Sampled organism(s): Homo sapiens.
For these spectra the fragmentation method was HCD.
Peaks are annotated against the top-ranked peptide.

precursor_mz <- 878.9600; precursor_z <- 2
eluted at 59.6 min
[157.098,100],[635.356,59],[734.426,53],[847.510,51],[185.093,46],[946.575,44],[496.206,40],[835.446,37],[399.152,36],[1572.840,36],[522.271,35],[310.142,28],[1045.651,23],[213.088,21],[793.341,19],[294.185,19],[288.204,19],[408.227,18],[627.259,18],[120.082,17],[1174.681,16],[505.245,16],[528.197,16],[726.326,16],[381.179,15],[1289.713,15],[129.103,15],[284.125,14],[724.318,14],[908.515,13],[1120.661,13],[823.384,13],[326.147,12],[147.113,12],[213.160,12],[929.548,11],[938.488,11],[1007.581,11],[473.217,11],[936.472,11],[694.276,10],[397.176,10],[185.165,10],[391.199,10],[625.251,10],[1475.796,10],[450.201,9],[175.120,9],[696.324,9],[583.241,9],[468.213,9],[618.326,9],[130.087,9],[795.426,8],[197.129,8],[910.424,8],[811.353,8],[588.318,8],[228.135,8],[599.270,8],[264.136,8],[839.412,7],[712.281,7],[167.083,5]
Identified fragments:
- 147.113: y1
- 294.185: y2
- 408.227: y3
- 522.271: y4
- 635.356: y5
- 734.426: y6
- 847.510: y7
- 946.575: y8
- 1045.651: y9
- 1174.681: y10
- 1289.713: y11
- 1475.796: y13
- 1572.840: y14
- 835.446: y15++
- 185.093: b2
- 397.176: b4
- 468.213: b5
- 583.241: b6
- 712.281: b7
- 811.353: b8
- 910.424: b9
- 129.103: y1-H2O
- 130.087: y1-NH3
- 391.199: y3-NH3
- 505.245: y4-NH3
- 618.326: y5-NH3
- 929.548: y8-NH3
- 167.083: b2-H2O
- 264.136: b3-H2O
- 450.201: b5-H2O
- 694.276: b7-H2O
- 793.341: b8-H2O
- 157.098: a2
- 185.165: VI-CO internal
- 213.088: PD internal
- 213.160: VI internal
- 228.135: LN internal
- 284.125: PDA internal
- 310.142: PPD internal
- 381.179: PPDA internal
- 399.152: PDAD internal
- 496.206: PPDAD internal
- 528.197: PDADE internal
- 625.251: PPDADE internal
- 120.082: F immonium
Shortlist:
  SPPDADEVVIVLNNFK (prob. 99%)
Chemical formula: C79H125N19O26; Theoretical neutral mass: 1755.9043 Da; Precursor error: +0.6 ppm; Explained intensity: 82%; Bonds covered: 15 of 15; Protein match: UDP-glucose:glycoprotein glucosyltransferase 1 (UGGT1, Q9NYU2); Location: 1186-1201; Organism: Homo sapiens; Precursor neutral mass: 1755.905 Da